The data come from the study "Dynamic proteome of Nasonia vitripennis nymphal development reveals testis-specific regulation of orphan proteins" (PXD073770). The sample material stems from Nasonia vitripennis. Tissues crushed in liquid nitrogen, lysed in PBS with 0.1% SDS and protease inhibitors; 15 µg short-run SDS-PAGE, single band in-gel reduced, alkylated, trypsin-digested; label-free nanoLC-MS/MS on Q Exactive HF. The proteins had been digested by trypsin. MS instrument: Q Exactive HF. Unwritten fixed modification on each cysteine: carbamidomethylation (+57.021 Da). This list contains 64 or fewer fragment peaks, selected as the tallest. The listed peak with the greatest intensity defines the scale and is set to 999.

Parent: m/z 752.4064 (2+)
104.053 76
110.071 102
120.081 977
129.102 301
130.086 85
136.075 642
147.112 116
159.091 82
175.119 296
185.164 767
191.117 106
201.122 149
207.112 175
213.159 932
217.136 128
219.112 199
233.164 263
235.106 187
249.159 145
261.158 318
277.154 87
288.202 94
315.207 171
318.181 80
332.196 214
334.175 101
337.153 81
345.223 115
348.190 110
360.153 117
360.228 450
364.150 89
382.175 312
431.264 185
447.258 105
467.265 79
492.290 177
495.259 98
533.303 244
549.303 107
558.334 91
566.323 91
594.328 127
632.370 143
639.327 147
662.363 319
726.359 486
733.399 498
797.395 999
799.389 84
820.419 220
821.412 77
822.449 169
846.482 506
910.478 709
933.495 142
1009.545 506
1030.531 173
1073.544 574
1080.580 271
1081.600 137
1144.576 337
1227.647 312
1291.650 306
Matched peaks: 175.119 = y(1); 288.202 = y(2); 345.223 = y(3); 492.290 = y(4); 639.327 = y(5); 726.359 = y(6); 797.395 = y(7); 910.478 = y(8); 1073.544 = y(9); 1144.576 = y(10); 1291.650 = y(11); 213.159 = b(2); 360.228 = b(3); 431.264 = b(4); 594.328 = b(5); 662.363 = y(6)-CH4SO; 733.399 = y(7)-CH4SO; 846.482 = y(8)-CH4SO; 1009.545 = y(9)-CH4SO; 1080.580 = y(10)-CH4SO; 1227.647 = y(11)-CH4SO; 185.164 = a(2); 191.117 = int(FA-CO); 207.112 = int(AY-CO); 219.112 = int(FA); 233.164 = int(LF-CO); 235.106 = int(AY); 249.159 = int(YL-CO); 261.158 = int(LF); 277.154 = int(YL); 318.181 = int(FGL); 332.196 = int(LFA); 348.190 = int(AYL); 382.175 = int(FAY); 495.259 = int(LFAY); 104.053 = imm M; 120.081 = imm F; 136.075 = imm Y
Sequence: VLFAYLASM(ox)FGLR
Reliability: near certain
Mods: oxidation on M9; Precursor mass error: +1.8 ppm; Backbone bonds with an ion: 11 of 12; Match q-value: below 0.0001; Protein match: Large ribosomal subunit protein eL6 (A0A7M7QWL5); Position in protein: 251-263